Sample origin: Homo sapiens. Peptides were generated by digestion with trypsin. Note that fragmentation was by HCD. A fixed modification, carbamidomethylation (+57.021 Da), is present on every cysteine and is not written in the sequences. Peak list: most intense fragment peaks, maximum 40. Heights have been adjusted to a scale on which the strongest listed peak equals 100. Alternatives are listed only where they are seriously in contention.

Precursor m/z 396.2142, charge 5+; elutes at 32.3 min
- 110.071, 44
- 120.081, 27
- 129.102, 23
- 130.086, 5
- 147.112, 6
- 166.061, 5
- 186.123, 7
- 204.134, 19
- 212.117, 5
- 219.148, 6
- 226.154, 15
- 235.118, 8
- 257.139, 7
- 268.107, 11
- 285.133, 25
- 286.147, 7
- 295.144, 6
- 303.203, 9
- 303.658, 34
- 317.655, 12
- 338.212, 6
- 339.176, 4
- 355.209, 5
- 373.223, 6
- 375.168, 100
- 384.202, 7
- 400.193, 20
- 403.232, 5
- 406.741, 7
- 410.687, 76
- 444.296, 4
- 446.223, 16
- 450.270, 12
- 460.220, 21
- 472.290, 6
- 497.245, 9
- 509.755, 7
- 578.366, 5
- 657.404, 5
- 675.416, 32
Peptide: RENPHDAVVFHPKFVGK
ID confidence: 99%
Mods: none; Elemental formula: C91H137N27O23; Calculated mass: 1976.0381 Da; Precursor mass error: -1.7 ppm; Share of listed intensity explained: 84%; Source protein: Porphobilinogen deaminase (HMBS, P08397); Position in protein: 116-132
Peak assignments:
mz,ion
110.071,immonium H
120.081,immonium F
129.102,y1-H2O
130.086,y1-NH3
147.112,y1
186.123,y2-H2O
204.134,y2
226.154,int(PK)
235.118,int(PH)
257.139,int(FH-CO)
285.133,int(FH)
286.147,b2
303.203,y3
317.655,b5++
338.212,y6++
373.223,int(PKF)
375.168,b6++
384.202,int(VFH)
400.193,b3
406.741,y7++
410.687,b7++
450.270,y4
460.220,b8++
472.290,int(PKFV)
497.245,b4
509.755,b9++
578.366,y5
675.416,y6